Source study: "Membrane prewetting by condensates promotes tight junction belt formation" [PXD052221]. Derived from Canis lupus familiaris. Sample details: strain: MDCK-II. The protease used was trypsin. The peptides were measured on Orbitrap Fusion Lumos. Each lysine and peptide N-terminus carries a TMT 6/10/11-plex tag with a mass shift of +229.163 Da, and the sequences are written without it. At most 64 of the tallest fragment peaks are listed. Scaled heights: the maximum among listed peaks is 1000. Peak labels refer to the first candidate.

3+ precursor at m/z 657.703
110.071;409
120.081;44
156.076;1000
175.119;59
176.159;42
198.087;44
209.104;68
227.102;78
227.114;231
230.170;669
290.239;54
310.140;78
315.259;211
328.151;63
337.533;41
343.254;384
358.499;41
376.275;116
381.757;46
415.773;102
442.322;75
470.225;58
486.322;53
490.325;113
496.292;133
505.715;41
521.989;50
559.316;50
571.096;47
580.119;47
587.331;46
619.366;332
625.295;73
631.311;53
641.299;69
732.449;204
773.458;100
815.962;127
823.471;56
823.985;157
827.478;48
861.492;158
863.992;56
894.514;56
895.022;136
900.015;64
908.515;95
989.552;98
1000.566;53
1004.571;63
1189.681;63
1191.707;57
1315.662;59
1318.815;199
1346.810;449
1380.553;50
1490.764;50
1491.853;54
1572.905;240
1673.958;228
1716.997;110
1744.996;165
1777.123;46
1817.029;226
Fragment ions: 110.071 (imm. H) | 120.081 (imm. F) | 156.076 (y1) | 209.104 (y2-H2O) | 227.102 (internal PE) | 227.114 (y2) | 230.170 (whole tag) | 310.140 (internal PET-H2O) | 315.259 (a1) | 328.151 (internal PET) | 343.254 (b1) | 470.225 (internal PETAA) | 486.322 (internal QK) | 490.325 (b2) | 619.366 (b3) | 625.295 (y6) | 732.449 (b4) | 861.492 (b5) | 863.992 (b11-H2O++) | 908.515 (b12++) | 989.552 (b6) | 1318.815 (a7) | 1346.810 (b7) | 1572.905 (b9) | 1673.958 (b10) | 1716.997 (a11) | 1744.996 (b11)
Candidate peptides:
1. IFELEQKPETAAH | confident, 99%
Modifications: only the fixed ones
Cleavages seen: 11 of 12
Organism: Canis lupus
Observed mass: 1970.087 Da
Cleavage: one end was not made by the enzyme